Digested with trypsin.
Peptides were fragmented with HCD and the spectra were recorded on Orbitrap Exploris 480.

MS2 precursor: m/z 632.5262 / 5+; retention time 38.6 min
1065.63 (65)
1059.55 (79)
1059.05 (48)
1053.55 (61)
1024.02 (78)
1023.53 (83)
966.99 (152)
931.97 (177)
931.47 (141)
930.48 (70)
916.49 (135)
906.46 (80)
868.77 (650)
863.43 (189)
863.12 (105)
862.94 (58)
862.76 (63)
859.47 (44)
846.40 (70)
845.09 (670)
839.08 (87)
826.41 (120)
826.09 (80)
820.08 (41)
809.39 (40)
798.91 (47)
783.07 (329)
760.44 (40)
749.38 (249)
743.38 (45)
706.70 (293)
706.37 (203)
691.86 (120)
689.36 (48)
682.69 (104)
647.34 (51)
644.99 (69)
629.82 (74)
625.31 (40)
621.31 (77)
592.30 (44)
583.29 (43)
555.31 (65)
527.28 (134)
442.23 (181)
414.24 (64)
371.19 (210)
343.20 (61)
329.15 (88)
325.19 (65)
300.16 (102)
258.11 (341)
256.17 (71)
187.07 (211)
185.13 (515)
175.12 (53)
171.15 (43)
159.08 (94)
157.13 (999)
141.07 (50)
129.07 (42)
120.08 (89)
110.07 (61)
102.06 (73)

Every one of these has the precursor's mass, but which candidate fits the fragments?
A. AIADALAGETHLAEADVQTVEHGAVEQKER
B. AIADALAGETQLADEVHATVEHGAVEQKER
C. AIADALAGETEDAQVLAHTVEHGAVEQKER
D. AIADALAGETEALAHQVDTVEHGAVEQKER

D (AIADALAGETEALAHQVDTVEHGAVEQKER). The matched b and y ions number 19 for A, 20 for B, 20 for C and 28 for D.

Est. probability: 99%
What each peak is: 175.12 [y1], 689.36 [y5], 859.47 [y7], 916.49 [y8], 1053.55 [y9], 527.28 [y9²⁺], 691.86 [y12²⁺], 749.38 [y13²⁺], 798.91 [y14²⁺], 862.94 [y15²⁺], 931.47 [y16²⁺], 621.31 [y16³⁺], 966.99 [y17²⁺], 644.99 [y17³⁺], 1023.53 [y18²⁺], 682.69 [y18³⁺], 1059.05 [y19²⁺], 706.37 [y19³⁺], 783.07 [y21³⁺], 826.09 [y22³⁺], 845.09 [y23³⁺], 868.77 [y24³⁺], 906.46 [y25³⁺], 185.13 [b2], 256.17 [b3], 371.19 [b4], 442.23 [b5], 555.31 [b6], 583.29 [y10-NH3²⁺], 930.48 [b19-H2O²⁺], 157.13 [a2], 343.20 [a4], 414.24 [a5], 129.07 [internal-AG], 159.08 [internal-AD-CO], 187.07 [internal-AD], 258.11 [internal-EQ], 300.16 [internal-IAD], 102.06 [immonium E], 110.07 [immonium H], 706.70 [y19³⁺ isotope], 931.97 [y16²⁺ isotope], 1059.55 [y19²⁺ isotope]